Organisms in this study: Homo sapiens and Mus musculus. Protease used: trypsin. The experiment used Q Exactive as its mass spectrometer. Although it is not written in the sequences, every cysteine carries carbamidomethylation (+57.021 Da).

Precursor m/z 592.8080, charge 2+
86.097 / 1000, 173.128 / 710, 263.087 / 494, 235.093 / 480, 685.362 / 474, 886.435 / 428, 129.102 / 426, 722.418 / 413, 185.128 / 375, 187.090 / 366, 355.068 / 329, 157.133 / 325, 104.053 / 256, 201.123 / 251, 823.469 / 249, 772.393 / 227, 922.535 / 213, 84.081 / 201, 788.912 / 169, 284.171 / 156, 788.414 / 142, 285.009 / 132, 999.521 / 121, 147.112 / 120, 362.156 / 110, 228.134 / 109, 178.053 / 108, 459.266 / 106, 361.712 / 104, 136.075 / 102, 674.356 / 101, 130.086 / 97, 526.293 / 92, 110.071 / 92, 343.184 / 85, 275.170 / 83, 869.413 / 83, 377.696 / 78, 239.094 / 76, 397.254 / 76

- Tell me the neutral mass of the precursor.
  It comes to 1183.601 Da, via (m/z − 1.00728) × 2.

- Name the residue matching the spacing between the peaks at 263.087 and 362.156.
  The gap is 99.069, which matches valine (V), residue mass 99.068.

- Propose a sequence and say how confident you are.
  1. MMVTPVELHK - 90%

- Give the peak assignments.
  imm K-NH3 (84.081); imm L/I (86.097); imm M (104.053); imm H (110.071); y_1-H2O (129.102); y_1-NH3 (130.086); y_1 (147.112); int(VT-CO) (173.128); int(VT) (201.123); a_2 (235.093); b_2 (263.087); y_2 (284.171); y_6++ (361.712); b_3 (362.156); y_3 (397.254); y_4 (526.293); y_6 (722.418); y_7 (823.469); y_8 (922.535)
Further peaks fit a co-eluting peptide: ALINSPEGAVGR (2+, m/z 592.33): b_2 (185.128); y_5 (459.266); y_7 (685.362); y_8 (772.393); y_9 (886.435); y_10 (999.521)